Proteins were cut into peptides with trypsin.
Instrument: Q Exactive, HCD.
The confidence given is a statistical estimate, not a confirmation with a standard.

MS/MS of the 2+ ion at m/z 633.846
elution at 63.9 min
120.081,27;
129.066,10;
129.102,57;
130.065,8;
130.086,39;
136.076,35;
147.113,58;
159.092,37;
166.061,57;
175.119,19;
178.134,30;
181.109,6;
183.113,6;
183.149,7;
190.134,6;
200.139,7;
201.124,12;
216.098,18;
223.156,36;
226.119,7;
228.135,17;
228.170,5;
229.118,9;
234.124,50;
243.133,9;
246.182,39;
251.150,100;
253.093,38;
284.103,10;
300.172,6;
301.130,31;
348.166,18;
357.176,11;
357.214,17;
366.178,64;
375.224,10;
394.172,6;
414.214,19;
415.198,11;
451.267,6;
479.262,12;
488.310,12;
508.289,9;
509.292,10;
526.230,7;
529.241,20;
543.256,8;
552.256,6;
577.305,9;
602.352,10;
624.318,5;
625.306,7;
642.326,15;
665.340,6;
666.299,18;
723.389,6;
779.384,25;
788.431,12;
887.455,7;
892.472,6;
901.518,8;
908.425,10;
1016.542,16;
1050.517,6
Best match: LHDIWNLEVK
Reliability: 99%
Modifications: none; Calculated mass: 1265.6768 Da; Matched intensity: 67%; Precursor neutral mass: 1265.677 Da; Stretches of unproven order: none
Marked peaks: {"b2": 251.150, "b3": 366.178, "y1": 147.113, "y1-H2O": 129.102, "y1-NH3": 130.086, "y2": 246.182, "internal HD": 253.093, "W immonium": 159.092, "a2": 223.156, "internal WN": 301.130, "b6": 779.384, "internal DIWN": 529.241, "internal IWN": 414.214, "b3-H2O": 348.166, "y3-H2O": 357.214, "internal NL": 228.135, "y8": 1016.542, "y6": 788.431, "y4": 488.310, "b4": 479.262, "internal DI-CO": 201.124, "internal DIW": 415.198, "internal NLE": 357.176, "y3": 375.224, "y5": 602.352, "y9^2": 577.305, "internal LE": 243.133, "internal DI": 229.118, "y7": 901.518, "internal WNLE": 543.256, "internal NL-CO": 200.139, "a4": 451.267, "internal HDIW": 552.256, "b7": 892.472, "internal IW": 300.172, "b5": 665.340, "y2-H2O": 228.170}